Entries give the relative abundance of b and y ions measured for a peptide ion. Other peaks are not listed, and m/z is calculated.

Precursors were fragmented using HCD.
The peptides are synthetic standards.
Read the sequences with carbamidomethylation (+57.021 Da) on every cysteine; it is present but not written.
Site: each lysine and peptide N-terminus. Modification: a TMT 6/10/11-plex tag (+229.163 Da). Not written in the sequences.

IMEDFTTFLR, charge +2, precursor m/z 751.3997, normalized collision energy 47
175.119:99 = y1,
288.203:13 = y2,
319.187:2 = y5(2+),
343.254:67 = b1,
435.271:11 = y3,
474.295:27 = b2,
536.319:8 = y4,
603.337:23 = b3,
637.367:4 = y5,
718.364:100 = b4,
784.435:27 = y6,
865.433:17 = b5,
899.462:5 = y7,
966.480:7 = b6,
1028.505:2 = y8,
1067.528:2 = b7,
1159.545:3 = y9

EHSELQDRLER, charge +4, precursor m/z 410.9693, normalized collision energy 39
175.119:61 = y1,
248.639:40 = b2(2+),
287.177:43 = y4(2+),
292.156:16 = b3(2+),
304.162:14 = y2,
344.690:6 = y5(2+),
356.677:12 = b4(2+),
359.213:100 = b1,
408.720:14 = y6(2+),
413.219:3 = b5(2+),
417.246:19 = y3,
428.221:3 = y10(3+),
465.262:37 = y7(2+),
489.586:1 = b10(3+),
496.272:20 = b2,
529.783:15 = y8(2+),
573.299:25 = y9(2+),
583.304:3 = b3,
712.346:3 = b4

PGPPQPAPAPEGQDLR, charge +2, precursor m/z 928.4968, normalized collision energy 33
175.119:17 = y1,
288.203:100 = y2,
327.223:2 = b1,
384.244:46 = b2,
403.230:3 = y3,
481.297:10 = b3,
588.310:22 = y5,
706.409:43 = b5,
736.878:16 = y14(2+),
803.461:2 = b6,
814.405:11 = y7,
874.498:26 = b7,
885.442:3 = y8,
982.495:15 = y9,
1042.588:14 = b9,
1053.532:2 = y10,
1150.585:21 = y11,
1268.684:5 = b11,
1375.696:5 = y13,
1472.749:6 = y14,
1529.771:2 = y15,
1568.791:7 = b14

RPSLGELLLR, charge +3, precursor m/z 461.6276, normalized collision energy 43
175.119:63 = y1,
193.639:7 = b1(2+),
242.166:12 = b2(2+),
285.682:4 = b3(2+),
288.203:13 = y2,
342.224:2 = b4(2+),
370.734:9 = b5(2+),
386.271:5 = b1,
401.287:20 = y3,
435.256:100 = b6(2+),
491.798:29 = b7(2+),
499.306:1 = y9(2+),
514.371:24 = y4,
548.340:7 = b8(2+),
570.356:1 = b3,
604.882:2 = b9(2+),
643.414:8 = y5,
700.435:31 = y6,
740.462:2 = b5,
813.519:5 = y7,
869.504:24 = b6,
900.551:5 = y8,
982.588:7 = b7,
997.604:11 = y9

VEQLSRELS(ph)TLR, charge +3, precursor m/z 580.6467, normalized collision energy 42
175.119:100 = y1,
288.203:10 = y2,
329.239:26 = b1,
389.251:10 = y3,
458.281:58 = b2,
471.782:16 = b6(2+),
536.303:17 = b7(2+),
586.340:56 = b3,
592.845:24 = b8(2+),
699.424:15 = b4,
786.456:7 = b5

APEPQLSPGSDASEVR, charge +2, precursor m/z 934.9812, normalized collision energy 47
175.119:85 = y1,
274.187:82 = y2,
301.207:100 = b1,
398.260:14 = b2,
403.230:5 = y3,
459.220:1 = y9(2+),
490.262:7 = y4,
527.303:43 = b3,
561.299:72 = y5,
624.355:4 = b4,
676.326:4 = y6,
752.414:15 = b5,
763.358:3 = y7,
820.380:4 = y8,
865.498:3 = b6,
917.432:18 = y9,
952.530:2 = b7,
1004.464:7 = y10,
1117.548:4 = y11,
1342.660:6 = y13,
1568.755:1 = y15

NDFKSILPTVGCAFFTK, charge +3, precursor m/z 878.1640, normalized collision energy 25
344.213:1 = b1,
376.276:7 = y1,
459.240:9 = b2,
477.323:11 = y2,
482.287:2 = b4(2+),
525.803:3 = b5(2+),
582.345:25 = b6(2+),
624.392:16 = y3,
638.887:100 = b7(2+),
678.863:25 = y10(2+),
687.413:3 = b8(2+),
735.405:5 = y11(2+),
737.937:12 = b9(2+),
771.460:16 = y4,
787.471:26 = b10(2+),
815.982:11 = b11(2+),
842.497:11 = y5,
895.997:13 = b12(2+),
931.516:18 = b13(2+),
1002.528:5 = y6,
1005.050:14 = b14(2+),
1059.549:21 = y7,
1078.584:6 = b15(2+),
1087.626:5 = y15(2+),
1158.618:3 = y8,
1163.682:3 = b6,
1259.666:2 = y9,
1276.767:9 = b7,
1356.718:15 = y10,
1469.802:2 = y11

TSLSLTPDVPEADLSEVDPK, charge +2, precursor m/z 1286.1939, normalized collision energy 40
331.218:6 = b1,
376.276:10 = y1,
418.250:12 = b2,
473.328:100 = y2,
531.334:11 = b3,
588.355:4 = y3,
618.366:26 = b4,
687.424:2 = y4,
731.450:15 = b5,
832.498:17 = b6,
903.498:2 = y6,
1016.583:2 = y7,
1044.578:15 = b8,
1143.646:4 = b9,
1428.742:2 = y11